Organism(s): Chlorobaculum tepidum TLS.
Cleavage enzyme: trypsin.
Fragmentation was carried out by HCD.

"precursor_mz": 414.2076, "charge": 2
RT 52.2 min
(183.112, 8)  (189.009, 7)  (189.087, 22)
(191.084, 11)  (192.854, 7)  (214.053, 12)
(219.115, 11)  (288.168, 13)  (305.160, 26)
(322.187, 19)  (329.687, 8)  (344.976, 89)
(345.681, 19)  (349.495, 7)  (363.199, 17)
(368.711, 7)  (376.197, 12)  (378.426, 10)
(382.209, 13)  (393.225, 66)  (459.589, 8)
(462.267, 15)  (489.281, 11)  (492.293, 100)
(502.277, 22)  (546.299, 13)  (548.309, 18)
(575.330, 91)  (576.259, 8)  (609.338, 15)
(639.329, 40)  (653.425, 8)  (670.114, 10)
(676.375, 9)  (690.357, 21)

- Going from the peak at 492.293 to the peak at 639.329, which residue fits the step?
  The separation is 147.036, consistent with methionine (M) with oxidation at residue mass 147.035.

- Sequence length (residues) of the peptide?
  A total of 7 residues.

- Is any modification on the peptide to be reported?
  Yes. To be listed: oxidation on M3.

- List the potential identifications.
  STM[Oxidation]VAFR
Reliability: near certain
Runners-up: none close

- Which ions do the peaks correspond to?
  y(4) = 492.293, y(5)-CH4SO = 575.330, y(3) = 393.225, y(5) = 639.329, y(2)-NH3 = 305.160, b(2) = 189.087, y(2) = 322.187, precursor-CH4SO 2+ = 382.209, y(3)-NH3 = 376.197, y(6)-CH4SO = 676.375

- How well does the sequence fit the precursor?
  The expected m/z is 414.2076, making the error -0.1 ppm.

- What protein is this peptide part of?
  Acetyltransferase, GNAT family (CT1099, Q8KDF1), residues 98 to 104.

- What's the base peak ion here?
  The peak at m/z 492.293 comes from y(4), that is, the last 4 residues (VAFR), charge 1+.